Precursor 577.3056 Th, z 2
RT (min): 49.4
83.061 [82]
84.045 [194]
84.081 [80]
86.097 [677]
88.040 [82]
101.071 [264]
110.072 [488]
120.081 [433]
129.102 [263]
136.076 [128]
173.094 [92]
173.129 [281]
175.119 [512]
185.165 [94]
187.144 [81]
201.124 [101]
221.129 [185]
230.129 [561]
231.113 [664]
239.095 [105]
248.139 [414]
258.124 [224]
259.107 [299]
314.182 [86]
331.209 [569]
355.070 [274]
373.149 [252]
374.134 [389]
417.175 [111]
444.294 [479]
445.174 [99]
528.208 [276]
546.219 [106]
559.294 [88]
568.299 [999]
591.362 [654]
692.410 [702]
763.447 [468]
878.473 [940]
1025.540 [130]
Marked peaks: 175.12: y1 | 331.21: y3 | 444.29: y4 | 591.36: y5 | 692.41: y6 | 763.45: y7 | 878.47: y8 | 1025.54: y9 | 314.18: y3-NH3 | 258.12: b2-H2O | 259.11: b2-NH3 | 373.15: b3-H2O | 374.13: b3-NH3 | 445.17: b4-NH3 | 546.22: b5-NH3 | 101.07: a1 | 248.14: a2 | 568.30: precursor-H2O^2 | 173.09: internal-AT | 84.05: immonium Q-NH3 | 86.10: immonium L/I | 88.04: immonium D | 120.08: immonium F
Interpretation: QFDATFIGVR
Estimated probability: 99%
Alternative assignments: none close
Modifications: none
Precursor mass error: +3.4 ppm
Explained intensity: 70%
Neutral mass: 1152.597 Da
Order taken from the database: G8-V9

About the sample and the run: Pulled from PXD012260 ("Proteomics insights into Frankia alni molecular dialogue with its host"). Species sampled: Frankia alni ACN14a. Cleaved with trypsin. Recorded on Q Exactive.